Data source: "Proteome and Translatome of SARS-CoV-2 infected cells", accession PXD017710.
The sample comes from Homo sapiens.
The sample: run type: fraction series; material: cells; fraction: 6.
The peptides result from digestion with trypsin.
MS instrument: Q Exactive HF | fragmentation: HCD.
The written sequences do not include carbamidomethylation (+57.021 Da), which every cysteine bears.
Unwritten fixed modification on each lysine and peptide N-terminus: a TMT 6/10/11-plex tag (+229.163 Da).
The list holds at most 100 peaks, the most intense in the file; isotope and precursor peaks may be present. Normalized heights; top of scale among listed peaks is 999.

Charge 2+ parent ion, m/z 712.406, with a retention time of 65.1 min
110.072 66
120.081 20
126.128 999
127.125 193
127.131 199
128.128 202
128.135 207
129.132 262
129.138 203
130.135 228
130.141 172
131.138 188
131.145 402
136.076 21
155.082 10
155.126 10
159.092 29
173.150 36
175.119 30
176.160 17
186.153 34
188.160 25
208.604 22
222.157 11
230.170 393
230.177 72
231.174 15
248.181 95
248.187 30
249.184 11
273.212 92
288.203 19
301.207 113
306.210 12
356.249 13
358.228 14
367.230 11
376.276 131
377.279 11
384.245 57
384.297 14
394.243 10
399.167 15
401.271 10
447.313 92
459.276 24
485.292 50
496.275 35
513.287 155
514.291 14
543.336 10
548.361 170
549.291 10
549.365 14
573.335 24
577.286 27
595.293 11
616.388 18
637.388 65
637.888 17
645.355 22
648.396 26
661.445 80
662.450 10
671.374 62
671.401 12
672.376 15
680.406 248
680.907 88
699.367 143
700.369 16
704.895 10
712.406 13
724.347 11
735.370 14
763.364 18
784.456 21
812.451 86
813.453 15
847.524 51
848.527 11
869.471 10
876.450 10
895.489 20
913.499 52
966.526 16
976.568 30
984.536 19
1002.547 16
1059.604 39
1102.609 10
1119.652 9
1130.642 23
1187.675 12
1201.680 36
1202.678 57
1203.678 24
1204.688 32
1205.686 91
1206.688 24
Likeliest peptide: AM[+15.9949]EWITAK
Chance of being right: 99%
Monoisotopic mass: 1422.7947 Da
Share of listed intensity explained: 79%
Bonds covered: 7 of 7
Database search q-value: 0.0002
Protein's organism: Homo sapiens
Order not shown by the fragments: none
Ions assigned: 376.28 y1, 447.31 y2, 548.36 y3, 661.45 y4, 847.52 y5, 976.57 y6, 301.21 b1, 577.29 b3, 763.36 b4, 876.45 b5, 1059.60 y7-CH4SO, 384.25 b2-CH4SO, 513.29 b3-CH4SO, 699.37 b4-CH4SO, 812.45 b5-CH4SO, 913.50 b6-CH4SO, 984.54 b7-CH4SO, 273.21 a1, 549.29 a3, 735.37 a4, 680.41 precursor-CH4SO++, 712.41 precursor++, 159.09 W immonium, 230.17 tag ion, 126.13 reporter ion, 127.13 reporter ion, 127.13 reporter ion, 128.13 reporter ion, 128.14 reporter ion, 129.13 reporter ion, 129.14 reporter ion, 130.14 reporter ion, 130.14 reporter ion, 131.14 reporter ion, 131.15 reporter ion, 231.17 tag ion isotope, 377.28 y1 isotope, 514.29 b3-CH4SO isotope, 549.37 y3 isotope, 662.45 y4 isotope, 680.91 precursor-CH4SO++ isotope, 700.37 b4-CH4SO isotope, 813.45 b5-CH4SO isotope, 848.53 y5 isotope